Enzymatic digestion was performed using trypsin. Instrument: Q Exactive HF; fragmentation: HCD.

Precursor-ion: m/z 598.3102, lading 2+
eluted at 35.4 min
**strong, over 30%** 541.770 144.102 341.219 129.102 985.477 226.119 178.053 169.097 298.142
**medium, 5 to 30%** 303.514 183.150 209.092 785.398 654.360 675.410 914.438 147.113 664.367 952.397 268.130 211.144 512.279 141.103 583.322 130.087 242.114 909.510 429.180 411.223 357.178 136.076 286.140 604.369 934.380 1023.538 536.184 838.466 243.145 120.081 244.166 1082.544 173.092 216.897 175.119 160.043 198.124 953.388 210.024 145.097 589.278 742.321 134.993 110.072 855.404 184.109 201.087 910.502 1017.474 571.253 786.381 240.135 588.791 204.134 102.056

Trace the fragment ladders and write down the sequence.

The neutral mass of the precursor (m/z 598.3102, 2+) is 1194.606 Da.

y ladder (C-terminus first), start = water + proton (19.018):
y1 147.113: +128.095 = K
y2 244.166: +97.053 = P
y3 341.219: +97.053 = P
y5 512.279: +171.060 = a gap (could be G + N, in either order)
y6 583.322: +71.043 = A
y7 654.360: +71.038 = A
y8 785.398: +131.038 = M
y9 914.438: +129.040 = E
y10 985.477: +71.039 = A
y11 1082.544: +97.067 = P
Delta mass, final y ion to intact peptide (MH+): 113.07 = L/I

Reading from the N-terminal end, the b series starts at a proton (1.007):
b2 211.144: +210.137 = a gap (could be L/I + P, in either order)
b4 411.223: +200.079 = a gap (could be A + E, in either order)
b? 855.404: +444.181 = an unresolved gap
Going from the last b ion to the whole peptide (MH+ minus water): 322.20 = an unresolved gap

Together the steps give LPAEMAA(171.060 Da)PPK, with each open stretch written as its mass. Read L as L or I.

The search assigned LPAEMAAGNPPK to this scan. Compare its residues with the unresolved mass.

171.060 = GN (calculated 171.064)
Whole peptide: calculated 1194.607 Da, measured 1194.606.

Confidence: 0.99
Annotation: y1 +K (147.113) | y2 +P (244.166) | y3 +P (341.219) | y5 +GN (512.279) | y6 +A (583.322) | y7 +A (654.360) | y8 +M (785.398) | y9 +E (914.438) | y10 +A (985.477) | y11 +P (1082.544) | y11++ (541.770) | b2 +LP (211.144) | b4 +AE (411.223) | b9 (855.404) | y1-H2O (129.102) | y1-NH3 (130.087) | a2 (183.150) | PAE internal (298.142) | PAEM internal (429.180) | PAEMAA internal (571.253) | immonium E (102.056)